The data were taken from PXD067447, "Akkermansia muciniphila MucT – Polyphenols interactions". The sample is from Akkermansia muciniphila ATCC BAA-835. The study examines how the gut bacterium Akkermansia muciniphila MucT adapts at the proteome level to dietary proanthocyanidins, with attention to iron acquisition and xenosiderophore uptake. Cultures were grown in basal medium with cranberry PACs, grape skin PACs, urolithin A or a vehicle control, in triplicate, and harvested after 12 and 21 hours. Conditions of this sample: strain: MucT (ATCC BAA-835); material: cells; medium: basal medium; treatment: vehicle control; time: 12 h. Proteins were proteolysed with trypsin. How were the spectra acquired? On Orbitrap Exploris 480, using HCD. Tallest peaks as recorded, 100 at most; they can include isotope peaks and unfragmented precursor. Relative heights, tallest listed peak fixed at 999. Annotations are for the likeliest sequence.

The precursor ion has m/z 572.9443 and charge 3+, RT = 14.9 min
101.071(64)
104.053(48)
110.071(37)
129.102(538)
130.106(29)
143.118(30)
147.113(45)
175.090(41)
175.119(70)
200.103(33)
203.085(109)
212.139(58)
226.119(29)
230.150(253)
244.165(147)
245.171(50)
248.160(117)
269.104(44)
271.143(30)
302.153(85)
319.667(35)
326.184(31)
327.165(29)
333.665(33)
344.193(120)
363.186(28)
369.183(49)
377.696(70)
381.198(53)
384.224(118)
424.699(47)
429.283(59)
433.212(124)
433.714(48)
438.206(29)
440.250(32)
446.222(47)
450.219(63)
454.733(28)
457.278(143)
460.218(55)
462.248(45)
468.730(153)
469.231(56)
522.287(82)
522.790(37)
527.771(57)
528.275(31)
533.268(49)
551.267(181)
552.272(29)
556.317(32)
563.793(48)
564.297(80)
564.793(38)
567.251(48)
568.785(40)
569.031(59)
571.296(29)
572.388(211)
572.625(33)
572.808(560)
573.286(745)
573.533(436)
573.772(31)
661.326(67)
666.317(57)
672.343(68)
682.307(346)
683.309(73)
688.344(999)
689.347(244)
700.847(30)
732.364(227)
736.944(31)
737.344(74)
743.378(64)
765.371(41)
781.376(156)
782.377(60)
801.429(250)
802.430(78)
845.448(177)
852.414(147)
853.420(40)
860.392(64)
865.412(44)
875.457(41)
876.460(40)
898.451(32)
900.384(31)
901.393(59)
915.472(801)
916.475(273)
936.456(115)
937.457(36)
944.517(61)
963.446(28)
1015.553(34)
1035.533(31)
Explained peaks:
129.10 → y1-H2O
682.31 → y6
230.15 → y2-H2O
551.27 → y5
781.38 → y7
468.73 → b9++
852.41 → y8
433.21 → b8++
248.16 → y2
936.46 → b9
683.31 → y6 13C
101.07 → immonium Q
450.22 → y4
782.38 → y7 13C
666.32 → b6
469.23 → b9++ 13C
460.22 → b9-NH3++
369.18 → b7++
104.05 → immonium M
567.25 → b5
433.71 → b8++ 13C
424.70 → b8-NH3++
147.11 → y1
865.41 → b8
853.42 → y8 13C
110.07 → immonium H
937.46 → b9 13C
333.67 → b6++
1035.53 → b10
130.11 → y1-H2O 13C
226.12 → b2-H2O
552.27 → y5 13C
438.21 → b4
363.19 → y3
963.45 → y9-NH3
Sequence: DKGHEVAQAVMTSDTK [confident]
Elemental formula: C70H117N21O27S; Calculated monoisotopic mass: 1715.8148 Da; Precursor mass error: -2.2 ppm; Share of listed intensity explained: 29%; Protein: Arginine biosynthesis bifunctional protein ArgJ (argJ, B2UKZ7); Residues: 146-161; Protein's organism: Akkermansia muciniphila
Looks chimeric with: MAVIAQTQER, charge 2, m/z 573.80; its peaks: y1 175.12, b2 203.09, b3 302.15, y4 533.27, y5 661.33, y6 732.36, y7 845.45, y8 944.52, y9 1015.55